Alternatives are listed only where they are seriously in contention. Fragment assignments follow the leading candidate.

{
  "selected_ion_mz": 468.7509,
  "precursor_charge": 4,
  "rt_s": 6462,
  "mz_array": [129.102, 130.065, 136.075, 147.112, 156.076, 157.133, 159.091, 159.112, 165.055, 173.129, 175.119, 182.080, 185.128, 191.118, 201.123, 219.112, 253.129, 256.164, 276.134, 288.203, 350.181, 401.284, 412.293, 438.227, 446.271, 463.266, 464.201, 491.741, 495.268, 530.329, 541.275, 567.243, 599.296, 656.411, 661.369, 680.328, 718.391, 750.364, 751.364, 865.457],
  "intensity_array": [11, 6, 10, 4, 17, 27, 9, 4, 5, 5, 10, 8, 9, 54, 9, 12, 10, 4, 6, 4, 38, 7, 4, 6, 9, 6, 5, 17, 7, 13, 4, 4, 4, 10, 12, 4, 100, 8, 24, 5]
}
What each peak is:
156.076: y1+ +H
253.129: y2+ +P
350.181: y3+ +P
463.266: y4+ +L
495.268: b5+
491.741: b9++
541.275: b10++ +V
Call: KASAHPFENVQSLLPPH
Confidence: probable, 90%
PTMs: none; Molecular formula: C85H130N24O24; Monoisotopic mass: 1870.9690 Da; Matched intensity: 20%; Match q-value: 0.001; Observed mass: 1870.974 Da; Order taken from the database: K1-H5, P6-N9, Q11-L13

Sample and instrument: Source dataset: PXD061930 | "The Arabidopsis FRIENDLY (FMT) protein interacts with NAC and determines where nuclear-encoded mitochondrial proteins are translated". The sample was sourced from Arabidopsis thaliana. Sample conditions: material: seedlings; time: 8 days growth, 6 h biotin labelling; medium: liquid medium; extract: streptavidin-purified biotinylated proteins, on-bead trypsin digest. The digest was prepared with trypsin. Instrument: Q Exactive Plus.